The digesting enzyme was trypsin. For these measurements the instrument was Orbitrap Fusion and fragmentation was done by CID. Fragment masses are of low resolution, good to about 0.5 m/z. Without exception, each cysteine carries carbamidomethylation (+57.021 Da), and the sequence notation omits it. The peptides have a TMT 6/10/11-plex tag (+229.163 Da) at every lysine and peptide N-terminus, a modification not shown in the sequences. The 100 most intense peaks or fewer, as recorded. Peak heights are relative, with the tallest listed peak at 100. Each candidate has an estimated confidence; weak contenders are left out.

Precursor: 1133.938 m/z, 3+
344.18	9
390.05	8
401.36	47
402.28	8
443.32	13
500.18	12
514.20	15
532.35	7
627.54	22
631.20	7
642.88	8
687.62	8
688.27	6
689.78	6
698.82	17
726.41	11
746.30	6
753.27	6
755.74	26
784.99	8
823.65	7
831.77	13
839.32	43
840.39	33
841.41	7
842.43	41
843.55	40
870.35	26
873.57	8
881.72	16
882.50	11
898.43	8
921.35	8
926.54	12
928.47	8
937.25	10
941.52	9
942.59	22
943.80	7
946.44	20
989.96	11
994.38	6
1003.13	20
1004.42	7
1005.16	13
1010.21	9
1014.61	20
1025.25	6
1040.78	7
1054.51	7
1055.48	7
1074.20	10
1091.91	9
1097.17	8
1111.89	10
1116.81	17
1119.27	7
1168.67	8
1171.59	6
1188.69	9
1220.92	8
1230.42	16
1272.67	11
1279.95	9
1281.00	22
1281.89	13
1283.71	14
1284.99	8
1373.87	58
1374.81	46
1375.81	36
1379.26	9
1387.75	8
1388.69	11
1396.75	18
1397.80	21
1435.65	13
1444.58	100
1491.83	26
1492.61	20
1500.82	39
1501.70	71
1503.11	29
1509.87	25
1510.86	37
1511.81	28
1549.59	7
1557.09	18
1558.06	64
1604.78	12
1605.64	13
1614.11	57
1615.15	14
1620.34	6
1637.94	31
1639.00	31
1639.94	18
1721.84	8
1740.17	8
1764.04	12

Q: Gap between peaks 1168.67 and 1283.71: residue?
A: Here the gap is 115.04, a match for aspartate (D) with its residue mass of 115.03.

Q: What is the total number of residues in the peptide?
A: It has 28 residues.

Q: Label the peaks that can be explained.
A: 401.36 y3 | 627.54 y5 | 842.43 y7 | 1373.87 y12 | 687.62 y12^2 | 831.77 y14^2 | 946.44 y16^2 | 1116.81 y19^2 | 344.18 b1 | 443.32 b2 | 726.41 b5 | 926.54 b7 | 1054.51 b8 | 1168.67 b9 | 1283.71 b10 | 1396.75 b11 | 1509.87 b12 | 1637.94 b13 | 870.35 b14^2 | 1230.42 b20^2 | 1279.95 b21^2 | 1557.09 b26^2 | 937.25 y16-H2O^2 | 1005.16 b16-H2O^2 | 402.28 y3+i | 1374.81 y12+i | 1639.00 b13+i

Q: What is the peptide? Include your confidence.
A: NVGPEISQNDLLQTCQPFGMVSQLILLR [high, 99%]

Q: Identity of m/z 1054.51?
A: m/z 1054.51 is assigned as b8, that is, the first 8 residues (NVGPEISQ), charge 1+.

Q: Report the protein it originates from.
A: Polypyrimidine tract-binding protein 3 (PAPYR_406, A0ABQ8UZY9), residues 22 to 49.